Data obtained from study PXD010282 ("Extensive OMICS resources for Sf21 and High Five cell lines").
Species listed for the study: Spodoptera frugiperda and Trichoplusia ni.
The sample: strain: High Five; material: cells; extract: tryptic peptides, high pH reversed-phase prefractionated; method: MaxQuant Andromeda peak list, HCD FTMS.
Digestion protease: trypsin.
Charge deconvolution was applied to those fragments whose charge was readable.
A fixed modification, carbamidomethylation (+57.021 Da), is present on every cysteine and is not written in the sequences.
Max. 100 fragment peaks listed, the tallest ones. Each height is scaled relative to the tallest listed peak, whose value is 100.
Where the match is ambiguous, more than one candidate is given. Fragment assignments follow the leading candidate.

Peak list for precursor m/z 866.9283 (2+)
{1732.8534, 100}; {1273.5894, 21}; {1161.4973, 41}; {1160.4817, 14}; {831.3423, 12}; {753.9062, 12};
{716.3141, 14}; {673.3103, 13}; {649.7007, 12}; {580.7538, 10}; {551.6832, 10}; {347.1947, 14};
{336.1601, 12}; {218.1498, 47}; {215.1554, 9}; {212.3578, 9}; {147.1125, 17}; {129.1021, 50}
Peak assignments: 147.1125 y1, 218.1498 y2, 347.1947 y3, 716.3141 b6, 831.3423 b7, 580.7538 b10++, 1273.5894 b11, 129.1021 y1-H2O, 1732.8534 parent
Interpretation: KDEDLDDLTDLLEAK (almost certain)
Modified residues: none; Chemical formula: C73H121N17O31; Matched intensity: 69%; Bond coverage: 7 of 14; From protein: Formin-binding protein 4-like (LOC113505807, A0A7E5WWB1); Observed mass: 1731.842 Da; Order not shown by the fragments: K1-D6, L8-D10